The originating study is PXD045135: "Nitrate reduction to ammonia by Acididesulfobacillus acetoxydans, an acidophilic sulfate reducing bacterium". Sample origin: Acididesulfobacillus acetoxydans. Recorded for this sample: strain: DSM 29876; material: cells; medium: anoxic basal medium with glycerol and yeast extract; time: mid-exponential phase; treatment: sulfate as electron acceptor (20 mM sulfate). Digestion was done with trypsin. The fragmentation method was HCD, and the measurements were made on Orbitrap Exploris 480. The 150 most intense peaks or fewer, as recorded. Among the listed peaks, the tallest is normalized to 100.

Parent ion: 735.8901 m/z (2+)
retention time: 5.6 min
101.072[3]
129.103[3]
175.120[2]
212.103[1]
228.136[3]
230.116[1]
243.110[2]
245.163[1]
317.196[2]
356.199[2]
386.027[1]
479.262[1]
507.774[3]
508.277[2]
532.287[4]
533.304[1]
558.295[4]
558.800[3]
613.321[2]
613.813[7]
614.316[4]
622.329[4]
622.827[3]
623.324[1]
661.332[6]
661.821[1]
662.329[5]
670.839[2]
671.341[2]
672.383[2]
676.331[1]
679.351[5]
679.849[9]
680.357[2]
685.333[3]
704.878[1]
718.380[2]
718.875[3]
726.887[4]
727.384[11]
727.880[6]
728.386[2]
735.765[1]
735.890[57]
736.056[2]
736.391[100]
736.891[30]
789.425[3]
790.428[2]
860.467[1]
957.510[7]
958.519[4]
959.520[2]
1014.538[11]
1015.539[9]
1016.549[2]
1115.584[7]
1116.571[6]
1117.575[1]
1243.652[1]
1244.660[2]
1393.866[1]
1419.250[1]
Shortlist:
* LNQTGPAKESQAAR - 0.99
Modified residues: none
Elemental formula: C60H103N21O22
Calculated mass: 1469.7587 Da
Error: +4.8 ppm
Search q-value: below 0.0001
Organism: Acididesulfobacillus acetoxydans
Order not fixed by the main ion series: S10-Q11
Ions assigned:
736.391	p++ isotope
735.890	p++
736.891	p++ 2nd isotope
1014.538	y10
727.384	p-NH3++
1015.539	y10 isotope
679.849	y13++ isotope
957.510	y9
613.813	y12-NH3++
1115.584	y11
661.332	y6
727.880	p-NH3++ isotope
679.351	y13++
662.329	y6 isotope
726.887	p-H2O++
558.295	y11++
622.329	y12++
958.519	y9 isotope
614.316	y12-NH3++ isotope
532.287	y5
622.827	y12++ isotope
789.425	y7
101.072	Q immonium
228.136	b2
558.800	y11++ isotope
507.774	y10++
508.277	y10++ isotope
175.120	y1
243.110	internal NQ
356.199	b3
613.321	b12++
317.196	y3
1244.660	y12 isotope
728.386	p-NH3++ 2nd isotope
1016.549	y10 2nd isotope
680.357	y13++ 2nd isotope
790.428	y7 isotope
670.839	y13-NH3++
671.341	y13-NH3++ isotope
959.520	y9 2nd isotope
860.467	y8
479.262	y9++
1243.652	y12
623.324	y12++ 2nd isotope
212.103	internal QT-H2O
230.116	internal QT